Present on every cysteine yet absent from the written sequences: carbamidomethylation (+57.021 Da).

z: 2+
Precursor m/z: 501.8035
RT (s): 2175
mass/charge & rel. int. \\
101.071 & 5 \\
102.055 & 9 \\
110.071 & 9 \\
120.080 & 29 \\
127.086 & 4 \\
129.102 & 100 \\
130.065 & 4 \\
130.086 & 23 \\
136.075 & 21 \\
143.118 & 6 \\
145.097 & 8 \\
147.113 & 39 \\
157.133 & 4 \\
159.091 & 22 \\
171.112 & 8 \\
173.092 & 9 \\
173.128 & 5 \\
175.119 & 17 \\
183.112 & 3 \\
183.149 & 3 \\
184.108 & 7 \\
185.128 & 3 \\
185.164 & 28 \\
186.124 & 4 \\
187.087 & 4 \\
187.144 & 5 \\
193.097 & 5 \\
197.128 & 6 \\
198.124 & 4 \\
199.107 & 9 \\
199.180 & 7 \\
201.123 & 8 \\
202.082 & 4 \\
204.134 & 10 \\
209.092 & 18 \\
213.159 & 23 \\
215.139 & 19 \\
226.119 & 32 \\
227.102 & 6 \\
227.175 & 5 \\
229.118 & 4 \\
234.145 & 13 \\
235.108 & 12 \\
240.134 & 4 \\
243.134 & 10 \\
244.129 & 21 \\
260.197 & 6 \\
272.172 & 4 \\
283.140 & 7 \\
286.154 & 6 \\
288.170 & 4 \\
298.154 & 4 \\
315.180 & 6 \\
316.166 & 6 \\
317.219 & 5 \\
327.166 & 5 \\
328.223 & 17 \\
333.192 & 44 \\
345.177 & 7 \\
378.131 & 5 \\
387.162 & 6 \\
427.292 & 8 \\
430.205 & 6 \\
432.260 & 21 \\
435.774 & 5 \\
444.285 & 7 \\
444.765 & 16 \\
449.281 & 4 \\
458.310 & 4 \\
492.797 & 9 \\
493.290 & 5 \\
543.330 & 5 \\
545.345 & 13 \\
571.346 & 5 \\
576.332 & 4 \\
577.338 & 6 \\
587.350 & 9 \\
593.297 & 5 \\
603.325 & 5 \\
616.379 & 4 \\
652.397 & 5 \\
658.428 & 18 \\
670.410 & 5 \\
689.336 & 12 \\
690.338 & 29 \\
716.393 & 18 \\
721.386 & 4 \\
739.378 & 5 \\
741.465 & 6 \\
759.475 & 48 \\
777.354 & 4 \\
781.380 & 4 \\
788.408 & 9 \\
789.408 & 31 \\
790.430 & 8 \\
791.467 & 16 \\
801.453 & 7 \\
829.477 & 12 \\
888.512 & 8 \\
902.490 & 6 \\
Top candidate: KSEILVASR
Probability correct: 99%
Other contenders: n/a
Molecular formula: C43H79N13O14 | Calculated mass: 1001.5869 Da | Error: +5.5 ppm | Matched intensity: 17% | Backbone bonds with an ion: 6 of 8 | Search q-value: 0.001 | Observed mass: 1001.592 Da
Fragment matches: {"y1": 175.119, "y3": 333.192, "y4": 432.260, "y5": 545.345, "y6": 658.428, "b3": 345.177, "b5": 571.346, "b6": 670.410, "b7": 741.465, "y3-18": 315.180, "y3-17": 316.166, "b2-18": 198.124, "b2-17": 199.107, "b3-18": 327.166, "b6-18": 652.397, "prec-18^2": 492.797, "prec-17^2": 493.290, "immonium E": 102.055}

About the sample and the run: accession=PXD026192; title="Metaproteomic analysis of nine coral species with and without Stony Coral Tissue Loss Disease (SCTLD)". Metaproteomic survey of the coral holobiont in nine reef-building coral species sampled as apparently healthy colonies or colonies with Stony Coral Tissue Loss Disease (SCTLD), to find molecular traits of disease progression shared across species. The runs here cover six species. Sample details: organism: Dichocoenia stokesii; material: coral nubbin (tissue with skeleton). The enzyme used for digestion was trypsin. Mass spectrometer used: Orbitrap Fusion Lumos.